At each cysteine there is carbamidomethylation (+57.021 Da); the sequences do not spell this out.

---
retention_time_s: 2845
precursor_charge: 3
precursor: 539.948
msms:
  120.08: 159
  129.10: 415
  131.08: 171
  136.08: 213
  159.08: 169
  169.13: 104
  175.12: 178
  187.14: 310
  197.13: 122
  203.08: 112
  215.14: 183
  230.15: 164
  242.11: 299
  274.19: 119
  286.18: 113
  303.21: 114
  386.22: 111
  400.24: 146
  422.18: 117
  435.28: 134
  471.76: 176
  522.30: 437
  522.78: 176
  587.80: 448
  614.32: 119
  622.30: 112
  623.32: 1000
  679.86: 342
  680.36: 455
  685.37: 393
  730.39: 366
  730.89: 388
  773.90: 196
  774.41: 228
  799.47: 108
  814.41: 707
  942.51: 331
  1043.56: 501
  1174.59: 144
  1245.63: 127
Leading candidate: ASTLAMTKEYSFLR
Certainty: 99%
Formula: C72H116N18O22S | Theoretical neutral mass: 1616.8232 Da | Intensity explained: 85% | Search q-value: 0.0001 | Protein: Golgin subfamily A member 3 (GOLGA3, Q08378) | Species: Homo sapiens
What each peak is: 623.32 is y(10)++ | 814.41 is y(6) | 1043.56 is y(8) | 680.36 is y(11)++ isotope | 587.80 is y(9)++ | 522.30 is y(4) | 685.37 is y(5) | 730.89 is y(12)++ isotope | 730.39 is y(12)++ | 679.86 is y(11)++ | 942.51 is y(7) | 187.14 is internal-TL-CO | 242.11 is b(3)-H2O | 774.41 is y(13)++ isotope | 136.08 is imm. Y | 773.90 is y(13)++ | 215.14 is internal-TL | 175.12 is y(1) | 471.76 is y(7)++ | 131.08 is a(2) | 159.08 is b(2) | 230.15 is internal-TK | 120.08 is imm. F | 1174.59 is y(9) | 435.28 is y(3) | 1245.63 is y(10) | 197.13 is internal-TL-H2O | 614.32 is y(10)-H2O++ | 286.18 is internal-TLA | 203.08 is internal-AM

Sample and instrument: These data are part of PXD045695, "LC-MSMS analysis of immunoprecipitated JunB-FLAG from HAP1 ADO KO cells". The sample comes from Homo sapiens. Experimental condition: strain: HAP1; material: cells; genotype: ADO knockout, transfected with JUNB-FLAG plasmid; health: chronic myelogenous leukemia derived cell line; treatment: non-targeting control siRNA; dose: 25 nM siRNA; medium: IMDM; extract: JUNB-FLAG immunoprecipitation (Flag-Trap), Arg-C digest. MS instrument: Orbitrap Eclipse | fragmentation: HCD.